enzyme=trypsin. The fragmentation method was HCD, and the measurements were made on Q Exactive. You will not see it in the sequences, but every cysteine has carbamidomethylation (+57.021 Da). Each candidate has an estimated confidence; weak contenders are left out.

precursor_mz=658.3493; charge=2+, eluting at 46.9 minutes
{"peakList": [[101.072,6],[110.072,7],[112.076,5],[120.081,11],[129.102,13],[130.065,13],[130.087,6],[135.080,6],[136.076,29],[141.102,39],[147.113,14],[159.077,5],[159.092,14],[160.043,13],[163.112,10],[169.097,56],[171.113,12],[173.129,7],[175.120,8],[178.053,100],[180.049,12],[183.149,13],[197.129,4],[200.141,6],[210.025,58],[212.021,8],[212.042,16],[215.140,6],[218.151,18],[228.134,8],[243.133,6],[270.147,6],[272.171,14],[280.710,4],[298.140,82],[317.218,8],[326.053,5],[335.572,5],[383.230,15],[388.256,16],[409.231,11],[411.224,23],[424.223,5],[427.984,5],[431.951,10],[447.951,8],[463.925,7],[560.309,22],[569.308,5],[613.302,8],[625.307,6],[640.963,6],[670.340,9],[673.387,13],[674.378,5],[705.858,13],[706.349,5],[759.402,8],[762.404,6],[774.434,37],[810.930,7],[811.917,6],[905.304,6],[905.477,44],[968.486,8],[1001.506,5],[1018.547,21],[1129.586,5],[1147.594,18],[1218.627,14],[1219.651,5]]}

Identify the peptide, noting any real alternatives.
PAEIMTIGDAVAK
ID confidence: 0.99

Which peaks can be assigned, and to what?
129.102 is y1-18, 130.087 is y1-17, 141.102 is a2, 147.113 is y1, 169.097 is b2, 171.113 is internal-IG, 197.129 is internal-TI-18, 200.141 is y2-18, 215.140 is internal-TI, 218.151 is y2, 243.133 is internal-EI, 270.147 is a3, 298.140 is b3, 317.218 is y3, 383.230 is a4, 388.256 is y4, 411.224 is b4, 560.309 is y6, 625.307 is b6-18, 673.387 is y7, 774.434 is y8, 905.477 is y9, 1018.547 is y10, 1129.586 is y11-18, 1147.594 is y11, 1218.627 is y12

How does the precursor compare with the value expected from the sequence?
Calc. m/z 658.3499, error -1.0 ppm.

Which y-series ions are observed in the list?
y1, y2, y3, y4, y6, y7, y8, y9, y10, y11 and y12.

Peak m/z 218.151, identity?
Assignment for m/z 218.151: y2, i.e. the last 2 residues (AK), charge 1+.

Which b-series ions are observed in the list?
b2, b3 and b4.